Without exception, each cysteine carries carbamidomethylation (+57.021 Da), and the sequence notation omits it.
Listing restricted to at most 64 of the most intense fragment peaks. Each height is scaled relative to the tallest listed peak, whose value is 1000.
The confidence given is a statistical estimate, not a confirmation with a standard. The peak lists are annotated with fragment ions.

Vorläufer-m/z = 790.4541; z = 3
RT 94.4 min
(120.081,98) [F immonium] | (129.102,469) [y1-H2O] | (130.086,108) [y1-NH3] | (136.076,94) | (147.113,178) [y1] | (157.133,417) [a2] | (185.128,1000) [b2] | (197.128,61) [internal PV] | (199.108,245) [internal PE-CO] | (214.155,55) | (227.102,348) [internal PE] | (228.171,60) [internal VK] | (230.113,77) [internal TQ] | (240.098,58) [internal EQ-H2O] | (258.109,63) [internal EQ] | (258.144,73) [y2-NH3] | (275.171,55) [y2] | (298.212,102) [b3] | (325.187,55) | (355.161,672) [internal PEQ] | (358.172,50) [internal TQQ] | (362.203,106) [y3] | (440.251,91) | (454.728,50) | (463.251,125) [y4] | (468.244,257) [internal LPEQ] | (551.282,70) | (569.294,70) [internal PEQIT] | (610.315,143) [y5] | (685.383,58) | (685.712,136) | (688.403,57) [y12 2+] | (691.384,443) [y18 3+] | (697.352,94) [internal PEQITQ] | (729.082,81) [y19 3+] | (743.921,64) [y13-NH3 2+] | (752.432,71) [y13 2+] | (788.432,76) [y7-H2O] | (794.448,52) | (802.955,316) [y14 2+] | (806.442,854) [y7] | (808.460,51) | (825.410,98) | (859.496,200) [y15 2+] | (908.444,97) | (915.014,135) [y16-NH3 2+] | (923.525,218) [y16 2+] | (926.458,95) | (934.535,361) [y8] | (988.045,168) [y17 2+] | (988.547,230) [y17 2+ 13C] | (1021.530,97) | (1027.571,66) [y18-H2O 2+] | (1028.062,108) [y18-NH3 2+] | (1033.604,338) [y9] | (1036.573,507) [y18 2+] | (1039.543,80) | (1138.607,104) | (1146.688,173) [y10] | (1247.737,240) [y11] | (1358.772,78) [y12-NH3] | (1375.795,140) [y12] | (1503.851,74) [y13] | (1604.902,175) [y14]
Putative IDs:
1) LALPEQITQQTIVKPVFTSQK, high
Molecular formula: C108H181N27O32
Calculated mass: 2368.3366 Da
Explained intensity: 89%
Bond coverage: 18 of 20
Neutral mass: 2368.340 Da
Residues the ladder does not order: L1-A2, P15-V16

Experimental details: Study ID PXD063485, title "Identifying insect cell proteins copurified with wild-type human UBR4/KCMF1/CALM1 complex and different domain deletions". Origin (species): Trichoplusia ni. Experimental condition: strain: High Five cells; material: purified recombinant human UBR4/KCMF1/CALM1 complex with copurified insect proteins; extract: HisTrap affinity and size-exclusion purification. Digestion enzyme: trypsin. The instrument in this experiment was Orbitrap Exploris 480; ions were fragmented by HCD.